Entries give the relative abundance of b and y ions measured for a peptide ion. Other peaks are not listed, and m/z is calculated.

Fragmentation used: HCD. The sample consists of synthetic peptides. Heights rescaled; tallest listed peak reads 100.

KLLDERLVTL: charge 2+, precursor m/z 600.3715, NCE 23
-----
  (484.300 | 100.0) b8++
  (958.557 | 94.3) y8
  (534.824 | 84.0) b9++
  (1071.641 | 71.3) y9
  (730.446 | 62.9) y6
  (470.297 | 61.7) b4
  (233.150 | 37.2) y2
  (845.473 | 32.1) y7
  (242.186 | 26.3) b2
  (967.594 | 26.3) b8
  (355.270 | 12.4) b3
  (434.766 | 5.5) b7++
  (132.102 | 4.4) y1
  (599.340 | 4.3) b5
  (868.525 | 3.9) b7
  (332.218 | 3.4) y3
  (755.441 | 2.8) b6
  (536.324 | 2.6) y9++
  (1068.641 | 1.9) b9
  (445.302 | 1.7) y4
-----

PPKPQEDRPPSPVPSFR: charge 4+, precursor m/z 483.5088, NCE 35
-----
  (506.272 | 100.0) y4
  (615.317 | 82.6) b11++
  (804.910 | 36.9) y14++
  (805.420 | 33.2) b15++
  (175.119 | 20.4) y1
  (677.362 | 19.9) b6
  (253.640 | 17.4) y4++
  (410.547 | 16.4) b11+++
  (409.219 | 15.7) y3
  (537.283 | 13.9) b15+++
  (536.943 | 10.9) y14+++
  (692.354 | 7.9) y12++
  (713.378 | 7.5) b13++
  (442.898 | 7.3) b12+++
  (474.749 | 6.9) b8++
  (508.272 | 6.5) b14+++
  (611.992 | 5.9) y16+++
  (579.641 | 5.8) y15+++
  (349.186 | 5.5) b9+++
  (570.320 | 4.9) y10++
  (627.833 | 4.4) y11++
  (702.393 | 4.4) y6
  (605.341 | 4.3) y5
  (756.384 | 4.2) y13++
  (323.208 | 3.6) b3
  (322.187 | 3.2) y2
  (195.113 | 3.2) b2
  (523.275 | 2.7) b9++
  (983.531 | 2.6) y9
  (475.921 | 2.0) b13+++
  (492.269 | 1.9) y9++
  (303.174 | 1.2) y5++
-----

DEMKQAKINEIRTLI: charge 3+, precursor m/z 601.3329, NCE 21
-----
  (245.186 | 100.0) y2
  (835.948 | 96.9) b14++
  (132.102 | 72.6) y1
  (649.893 | 70.7) y11++
  (245.077 | 56.4) b2
  (713.941 | 36.6) y12++
  (858.504 | 34.3) y7
  (472.747 | 27.6) b8++
  (615.419 | 24.5) y5
  (831.403 | 21.1) b7
  (486.298 | 17.2) y8++
-----

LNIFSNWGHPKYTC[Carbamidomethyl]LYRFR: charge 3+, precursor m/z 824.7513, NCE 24
-----
  (1066.518 | 100.0) y16++
  (228.134 | 88.8) b2
  (992.984 | 83.6) y15++
  (799.406 | 43.5) y12++
  (702.366 | 36.1) y10++
  (949.468 | 35.2) y14++
  (892.446 | 34.6) y13++
  (341.218 | 34.1) b3
  (1123.060 | 28.2) y17++
  (770.896 | 10.4) y11++
  (488.287 | 9.8) b4
  (1069.521 | 8.4) b9
  (175.119 | 6.3) y1
  (1180.081 | 4.7) y18++
  (575.319 | 4.7) b5
-----

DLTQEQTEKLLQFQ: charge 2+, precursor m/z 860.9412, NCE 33
-----
  (147.076 | 100.0) y1
  (294.145 | 96.7) y2
  (229.118 | 35.9) b2
  (330.166 | 15.5) b3
  (1186.595 | 14.1) b10
  (587.267 | 14.0) b5
  (422.203 | 9.7) y3
  (776.466 | 9.5) y6
  (1299.679 | 8.0) b11
  (1006.557 | 7.6) y8
  (458.225 | 6.9) b4
  (816.373 | 6.5) b7
  (945.416 | 5.8) b8
  (715.326 | 5.5) b6
  (905.509 | 5.2) y7
  (1263.658 | 3.8) y10
  (1073.511 | 3.3) b9
  (593.801 | 3.0) b10++
  (1134.615 | 3.0) y9
  (1427.738 | 2.3) b12
  (537.259 | 2.3) b9++
  (535.287 | 2.2) y4
  (787.907 | 1.4) b13++
  (648.372 | 1.0) y5
  (1391.717 | 0.9) y11
-----

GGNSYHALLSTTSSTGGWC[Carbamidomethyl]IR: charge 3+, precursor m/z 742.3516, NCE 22
-----
  (748.356 | 100.0) y6
  (936.436 | 44.8) y8
  (691.334 | 43.9) y5
  (1023.468 | 37.2) y9
  (849.404 | 34.6) y7
  (998.981 | 33.6) y18++
  (913.453 | 22.6) b9
  (1000.485 | 21.5) b10
  (634.313 | 16.1) y4
  (1124.515 | 15.8) y10
  (645.310 | 15.6) b13++
  (448.234 | 15.0) y3
  (562.761 | 12.9) y10++
  (800.369 | 12.7) b8
  (955.465 | 6.8) y17++
  (889.411 | 6.8) b18++
  (767.860 | 6.6) b16++
  (613.285 | 6.4) y11++
  (739.350 | 6.2) b15++
  (175.119 | 6.0) y1
  (288.203 | 5.6) y2
  (656.801 | 4.7) y12++
  (796.371 | 4.7) b17++
  (457.230 | 4.4) b9++
  (512.237 | 4.3) y9++
  (425.205 | 4.1) y7++
-----

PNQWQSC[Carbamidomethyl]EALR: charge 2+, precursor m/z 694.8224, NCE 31
-----
  (863.404 | 100.0) y7
  (1049.483 | 92.4) y8
  (735.345 | 86.0) y6
  (212.103 | 75.0) b2
  (340.162 | 73.2) b3
  (175.119 | 54.9) y1
  (1177.542 | 43.6) y9
  (1291.585 | 27.3) y10
  (288.203 | 24.9) y2
-----

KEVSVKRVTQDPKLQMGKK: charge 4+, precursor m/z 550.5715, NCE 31
-----
  (465.284 | 100.0) y8++
  (635.859 | 75.0) b11++
  (147.113 | 34.4) y1
  (704.412 | 30.0) y6
  (591.328 | 9.9) y5
  (832.507 | 9.0) y7
  (258.145 | 8.8) b2
  (691.061 | 8.6) y18+++
  (275.208 | 8.6) y2
  (463.270 | 8.2) y4
  (648.047 | 8.0) y17+++
  (685.058 | 7.1) b18+++
  (642.359 | 6.2) b17+++
  (416.757 | 6.1) y7++
  (332.229 | 5.3) y3
  (615.024 | 4.2) y16+++
  (357.213 | 4.1) b3
  (684.386 | 4.0) b12++
  (578.346 | 3.7) b10++
  (922.033 | 3.3) y16++
-----

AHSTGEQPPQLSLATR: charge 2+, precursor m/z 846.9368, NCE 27
-----
  (982.568 | 100.0) y9
  (711.306 | 65.0) b7
  (209.103 | 50.2) b2
  (1484.770 | 33.1) y14
  (1110.627 | 18.5) y10
  (583.247 | 17.5) b6
  (296.135 | 16.9) b3
  (1397.738 | 15.3) y13
  (811.418 | 13.9) y15++
  (1296.691 | 12.0) y12
  (885.515 | 9.9) y8
  (547.320 | 8.0) y5
  (397.183 | 5.3) b4
  (742.889 | 5.2) y14++
  (1239.669 | 4.9) y11
  (808.358 | 4.4) b8
  (660.404 | 4.3) y6
  (347.204 | 4.2) y3
  (454.204 | 4.1) b5
  (1146.554 | 3.5) b11
  (175.119 | 3.1) y1
  (460.288 | 2.5) y4
  (491.788 | 2.5) y9++
  (276.167 | 2.5) y2
  (1033.470 | 2.2) b10
  (1346.670 | 2.0) b13
  (1233.586 | 1.8) b12
  (1417.707 | 1.6) b14
  (1518.755 | 1.0) b15
  (788.462 | 0.8) y7
-----

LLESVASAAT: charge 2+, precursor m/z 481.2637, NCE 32
-----
  (120.066 | 100.0) y1
  (227.175 | 59.2) b2
  (191.103 | 32.1) y2
  (356.218 | 10.8) b3
  (443.250 | 7.4) b4
  (542.318 | 7.3) b5
  (613.356 | 4.7) b6
  (771.425 | 2.9) b8
  (848.436 | 2.2) y9
  (349.172 | 1.8) y4
-----

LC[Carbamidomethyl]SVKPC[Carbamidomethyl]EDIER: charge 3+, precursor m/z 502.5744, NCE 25
-----
  (616.801 | 100.0) y10++
  (696.816 | 64.0) y11++
  (918.399 | 22.4) y7
  (274.122 | 18.4) b2
  (523.750 | 12.6) y8++
  (573.285 | 6.1) y9++
  (459.703 | 5.4) y7++
  (417.246 | 2.9) y3
  (175.119 | 2.4) y1
  (532.273 | 1.7) y4
  (1046.494 | 1.5) y8
  (361.154 | 1.1) b3
  (661.315 | 1.0) y5
  (821.346 | 0.7) y6
  (545.239 | 0.6) b9++
  (304.162 | 0.6) y2
  (487.725 | 0.3) b8++
  (1089.470 | 0.2) b9
  (331.161 | 0.2) y5++
-----

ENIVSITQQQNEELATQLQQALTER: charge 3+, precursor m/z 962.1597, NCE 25
-----
  (845.448 | 100.0) y7
  (1187.638 | 89.1) y10
  (405.209 | 84.0) y3
  (958.532 | 79.8) y8
  (357.177 | 68.6) b3
  (717.389 | 67.6) y6
  (456.245 | 56.7) b4
  (1086.590 | 51.0) y9
  (1258.675 | 49.0) y11
  (518.293 | 47.7) y4
  (589.330 | 41.5) y5
  (175.119 | 19.8) y1
  (656.361 | 18.0) b6
  (244.093 | 15.3) b2
  (1115.059 | 15.1) y19++
  (1000.506 | 13.9) y17++
  (1371.759 | 13.0) y12
  (1013.526 | 11.7) b9
  (543.277 | 10.3) b5
  (304.162 | 9.9) y2
-----

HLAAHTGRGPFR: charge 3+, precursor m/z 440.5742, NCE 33
-----
  (535.286 | 100.0) y10++
  (591.828 | 65.9) y11++
  (251.150 | 45.0) b2
  (175.119 | 23.1) y1
  (499.768 | 13.6) y9++
  (464.249 | 8.4) y8++
  (476.262 | 6.7) y4
  (393.224 | 3.6) b4
  (419.240 | 2.2) y3
  (395.720 | 2.0) y7++
  (790.432 | 2.0) y7
  (265.645 | 1.4) b5++
  (451.241 | 1.4) b9++
  (689.384 | 1.2) y6
-----